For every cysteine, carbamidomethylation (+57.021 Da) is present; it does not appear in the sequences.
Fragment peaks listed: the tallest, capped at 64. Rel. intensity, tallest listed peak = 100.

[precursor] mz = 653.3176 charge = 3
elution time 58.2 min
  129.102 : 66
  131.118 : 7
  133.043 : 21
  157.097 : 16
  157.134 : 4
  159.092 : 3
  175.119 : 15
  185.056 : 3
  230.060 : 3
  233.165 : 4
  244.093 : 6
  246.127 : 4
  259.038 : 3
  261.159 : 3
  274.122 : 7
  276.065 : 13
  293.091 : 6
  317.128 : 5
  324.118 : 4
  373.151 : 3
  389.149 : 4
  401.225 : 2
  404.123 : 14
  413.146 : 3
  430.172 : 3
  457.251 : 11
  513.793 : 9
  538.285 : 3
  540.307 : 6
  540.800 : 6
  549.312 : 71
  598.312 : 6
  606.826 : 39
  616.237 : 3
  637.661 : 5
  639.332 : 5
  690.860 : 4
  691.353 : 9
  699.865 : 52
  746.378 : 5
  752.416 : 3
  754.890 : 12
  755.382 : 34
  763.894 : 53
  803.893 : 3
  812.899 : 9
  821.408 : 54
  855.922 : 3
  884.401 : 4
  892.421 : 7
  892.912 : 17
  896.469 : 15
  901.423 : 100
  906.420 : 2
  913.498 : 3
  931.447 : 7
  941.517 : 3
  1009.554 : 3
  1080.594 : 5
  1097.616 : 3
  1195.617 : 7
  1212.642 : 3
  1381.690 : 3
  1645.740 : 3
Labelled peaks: 175.119: y1; 913.498: y8; 457.251: y8(2+); 513.793: y9(2+); 1097.616: y10; 549.312: y10(2+); 1212.642: y11; 606.826: y11(2+); 699.865: y12(2+); 763.894: y13(2+); 821.408: y14(2+); 901.423: y15(2+); 157.097: b1; 317.128: b2; 401.225: y3-NH3; 538.285: y4-NH3; 639.332: y5-NH3; 752.416: y6-NH3; 896.469: y8-NH3; 1009.554: y9-NH3; 1080.594: y10-NH3; 540.307: y10-H2O(2+); 540.800: y10-NH3(2+); 1195.617: y11-NH3; 598.312: y11-NH3(2+); 1381.690: y12-NH3; 690.860: y12-H2O(2+); 691.353: y12-NH3(2+); 754.890: y13-H2O(2+); 755.382: y13-NH3(2+); 812.899: y14-NH3(2+); 892.912: y15-NH3(2+); 129.102: a1; 244.093: internal-DQ; 276.065: internal-CD; 373.151: internal-WDA; 404.123: internal-CDQ; 430.172: internal-DQW; 133.043: immonium C(cam); 159.092: immonium W
Match: [Carbamyl]-ICDQWDALGSLTHSRR
Posterior probability: 99%
Share of listed intensity explained: 88%
Backbone bonds with an ion: 9 of 15
Protein match: Alpha-actinin-4 (ACTN4, O43707)
Location: 498-513

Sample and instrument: The analysed material came from Homo sapiens. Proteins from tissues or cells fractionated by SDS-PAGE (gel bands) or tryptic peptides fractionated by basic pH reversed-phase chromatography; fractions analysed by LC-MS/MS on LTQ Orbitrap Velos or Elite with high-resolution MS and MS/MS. Conditions of this sample: clinical group: histologically normal; time: adult; material: natural killer cells; extract: basic reversed-phase peptide fractionation; method: basic reversed-phase fractionation, LTQ Orbitrap Elite; fraction: 23. The digestion used trypsin. Fragmentation method: HCD.